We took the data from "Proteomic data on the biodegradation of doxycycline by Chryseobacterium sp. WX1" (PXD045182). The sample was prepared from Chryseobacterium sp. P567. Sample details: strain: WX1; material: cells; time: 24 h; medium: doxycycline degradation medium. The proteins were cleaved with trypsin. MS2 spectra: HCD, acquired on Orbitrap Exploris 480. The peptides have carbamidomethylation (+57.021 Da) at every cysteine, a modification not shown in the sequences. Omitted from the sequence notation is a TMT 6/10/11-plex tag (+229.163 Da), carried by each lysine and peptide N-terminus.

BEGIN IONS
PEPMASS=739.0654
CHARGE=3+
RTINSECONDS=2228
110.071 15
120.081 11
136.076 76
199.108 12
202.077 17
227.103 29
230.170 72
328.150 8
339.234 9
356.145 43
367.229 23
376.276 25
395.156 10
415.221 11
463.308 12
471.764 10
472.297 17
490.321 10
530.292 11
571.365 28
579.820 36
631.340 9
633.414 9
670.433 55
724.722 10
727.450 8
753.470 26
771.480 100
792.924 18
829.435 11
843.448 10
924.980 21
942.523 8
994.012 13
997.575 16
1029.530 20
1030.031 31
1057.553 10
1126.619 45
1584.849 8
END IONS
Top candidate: HYTPTLDIENFGLSK + a sodium ion in place of a proton (+21.982 Da) (site open) (good)
Measured neutral mass: 2214.174 Da
Ions assigned: 110.07 (imm. H); 120.08 (imm. F); 136.08 (imm. Y); 230.17 (whole tag); 339.23 (a1); 367.23 (b1); 376.28 (y1); 415.22 (b5^2); 463.31 (y2); 471.76 (b6^2); 530.29 (b2); 579.82 (y8^2); 631.34 (b3); 633.41 (y4); 792.92 (y12^2); 829.44 (b5); 843.45 (y13^2); 924.98 (y14^2); 942.52 (b6); 1057.55 (b7); 1584.85 (y12)